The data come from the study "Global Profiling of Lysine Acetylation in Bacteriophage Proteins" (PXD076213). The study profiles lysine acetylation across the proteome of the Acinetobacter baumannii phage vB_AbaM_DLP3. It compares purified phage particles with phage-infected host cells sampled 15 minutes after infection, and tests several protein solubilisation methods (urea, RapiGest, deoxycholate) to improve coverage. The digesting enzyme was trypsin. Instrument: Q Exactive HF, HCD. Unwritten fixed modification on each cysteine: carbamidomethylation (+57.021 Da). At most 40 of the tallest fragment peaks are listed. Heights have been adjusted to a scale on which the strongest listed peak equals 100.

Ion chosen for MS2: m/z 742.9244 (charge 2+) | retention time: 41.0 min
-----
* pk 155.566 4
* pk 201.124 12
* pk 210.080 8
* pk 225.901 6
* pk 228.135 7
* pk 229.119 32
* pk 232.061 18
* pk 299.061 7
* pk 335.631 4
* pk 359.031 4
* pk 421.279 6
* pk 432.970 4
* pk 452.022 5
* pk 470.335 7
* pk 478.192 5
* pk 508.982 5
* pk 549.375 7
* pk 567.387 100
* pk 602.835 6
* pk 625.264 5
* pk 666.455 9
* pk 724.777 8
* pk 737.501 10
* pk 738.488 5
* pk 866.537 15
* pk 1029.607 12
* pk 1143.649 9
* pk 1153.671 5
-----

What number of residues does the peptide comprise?
Length: 13 residues.

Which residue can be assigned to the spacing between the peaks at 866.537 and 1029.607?
gap=163.070; residue=tyrosine (Y); residue mass=163.063

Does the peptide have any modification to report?
No.

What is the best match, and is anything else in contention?
VEINYEAVPPLLK - secure, 99%

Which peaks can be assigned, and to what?
y5 = 567.387; b2 = 229.119; y8 = 866.537; y9 = 1029.607; a2 = 201.124; y7 = 737.501; y10 = 1143.649; y6 = 666.455; y4 = 470.335; int. IN = 228.135; int. PPLL = 421.279; int. NYEA = 478.192